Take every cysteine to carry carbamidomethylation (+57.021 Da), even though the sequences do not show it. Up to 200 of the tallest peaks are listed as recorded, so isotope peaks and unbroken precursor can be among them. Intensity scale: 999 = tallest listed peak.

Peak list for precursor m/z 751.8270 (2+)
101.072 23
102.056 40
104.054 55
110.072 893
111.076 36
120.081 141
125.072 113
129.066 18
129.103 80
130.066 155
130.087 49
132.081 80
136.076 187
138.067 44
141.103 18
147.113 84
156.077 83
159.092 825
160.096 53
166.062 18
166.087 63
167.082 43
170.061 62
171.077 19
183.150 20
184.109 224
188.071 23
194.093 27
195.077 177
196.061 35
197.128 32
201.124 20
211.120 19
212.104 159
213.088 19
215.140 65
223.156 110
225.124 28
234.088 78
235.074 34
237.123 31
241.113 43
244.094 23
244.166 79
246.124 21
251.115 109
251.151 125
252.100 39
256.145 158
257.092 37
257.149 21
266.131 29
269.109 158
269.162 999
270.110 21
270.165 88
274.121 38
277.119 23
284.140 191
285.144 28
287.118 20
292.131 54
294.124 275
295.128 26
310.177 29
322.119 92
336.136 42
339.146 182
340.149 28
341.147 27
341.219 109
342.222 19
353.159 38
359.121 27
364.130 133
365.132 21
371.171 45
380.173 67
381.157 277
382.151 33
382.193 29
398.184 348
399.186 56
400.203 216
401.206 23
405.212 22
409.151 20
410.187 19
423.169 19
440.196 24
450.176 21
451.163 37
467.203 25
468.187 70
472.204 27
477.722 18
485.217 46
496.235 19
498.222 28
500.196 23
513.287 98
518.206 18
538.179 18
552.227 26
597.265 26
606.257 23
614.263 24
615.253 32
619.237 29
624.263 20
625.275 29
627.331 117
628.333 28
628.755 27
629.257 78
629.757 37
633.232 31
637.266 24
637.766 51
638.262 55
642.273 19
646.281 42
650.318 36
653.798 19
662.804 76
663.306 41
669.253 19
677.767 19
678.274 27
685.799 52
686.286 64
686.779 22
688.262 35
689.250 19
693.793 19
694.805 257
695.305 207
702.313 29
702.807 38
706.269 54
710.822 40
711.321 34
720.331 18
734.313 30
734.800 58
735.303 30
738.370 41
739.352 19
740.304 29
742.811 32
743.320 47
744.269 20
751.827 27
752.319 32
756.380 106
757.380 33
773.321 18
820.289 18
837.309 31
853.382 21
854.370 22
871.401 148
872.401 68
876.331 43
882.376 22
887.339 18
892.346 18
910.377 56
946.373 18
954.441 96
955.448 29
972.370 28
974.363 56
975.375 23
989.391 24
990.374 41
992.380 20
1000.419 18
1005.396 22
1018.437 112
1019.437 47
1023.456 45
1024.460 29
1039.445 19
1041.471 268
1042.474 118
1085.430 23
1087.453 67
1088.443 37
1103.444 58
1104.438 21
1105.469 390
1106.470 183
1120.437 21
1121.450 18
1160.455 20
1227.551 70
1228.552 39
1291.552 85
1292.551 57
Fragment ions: imm E 102.056; imm M 104.054; imm H 110.072; imm H M+1 111.076; imm W 159.092; imm W M+1 160.096; a2+ 184.109; b2-H2O+ 194.093; b2-NH3+ 195.077; b2+ 212.104; internal SM[+15.9949] 235.074; internal MH-CO 241.113; internal EN 244.094; internal WS-CO 246.124; y2-H2O+ 251.151; internal PW-CO 256.145; internal PW-CO M+1 257.149; internal MH 269.109; y2+ 269.162; internal MH M+1 270.110; y2+ M+1 270.165; internal WS 274.121; internal PW 284.140; internal PW M+1 285.144; internal PWS-H2O 353.159; internal DEN 359.121; internal PWS 371.171; b3-H2O+ 380.173; b3-NH3+ 381.157; y3-H2O+ 382.193; b3+ 398.184; b3+ M+1 399.186; y3+ 400.203; y3+ M+1 401.206; b4-H2O+ 467.203; b4-NH3+ 468.187; internal DENL 472.204; b4+ 485.217; internal NLMH 496.235; y4+ 513.287; internal PWSM[+15.9949] 518.206; y5+ 627.331; y5+ M+1 628.333; internal PWSM[+15.9949]D 633.232; y10-NH3++ 637.766; y10-NH3++ M+1 638.262; y10++ 646.281; y11-CH4SO++ 662.804; y11-CH4SO++ M+1 663.306; b11-NH3++ 677.767; b11-NH3++ M+1 678.274; y11-H2O++ 685.799; y11++ 694.805; y11++ M+1 695.305; y6-H2O+ 738.370; y6-NH3+ 739.352; parent-NH3++ 743.320; parent++ 751.827; y6+ 756.380; y6+ M+1 757.380; y7-NH3+ 854.370; y7+ 871.401; y7+ M+1 872.401; b7+ 876.331; y8-CH4SO+ 954.441; y8-CH4SO+ M+1 955.448; b8+ 990.374; y8-H2O+ 1000.419; y8+ 1018.437; y8+ M+1 1019.437; b9-CH4SO+ 1039.445; y9-CH4SO+ 1041.471; y9-CH4SO+ M+1 1042.474; b9-H2O+ 1085.430; y9-H2O+ 1087.453; y9-NH3+ 1088.443; b9+ 1103.444; b9+ M+1 1104.438; y9+ 1105.469; y9+ M+1 1106.470; y10-CH4SO+ 1227.551; y10-CH4SO+ M+1 1228.552; y10+ 1291.552; y10+ M+1 1292.551
Proposed peptide: NPWSM[+15.9949]DENLMHI (0.99)
Modifications: oxidation on M5
Elemental formula: C64H95N17O21S2
Calculated monoisotopic mass: 1501.6330 Da
Precursor error: +4.3 ppm
Protein match: Argininosuccinate synthase (ASS1, P00966)
Residues: 177-188
Precursor neutral mass: 1501.639 Da
Residues the ladder does not order: H11-I12

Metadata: Derived from Homo sapiens. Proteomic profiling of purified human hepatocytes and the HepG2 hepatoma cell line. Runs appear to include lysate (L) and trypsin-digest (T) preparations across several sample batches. Conditions of this sample: method: Q Exactive, LC-MS/MS. The technique used to fragment the peptides was HCD.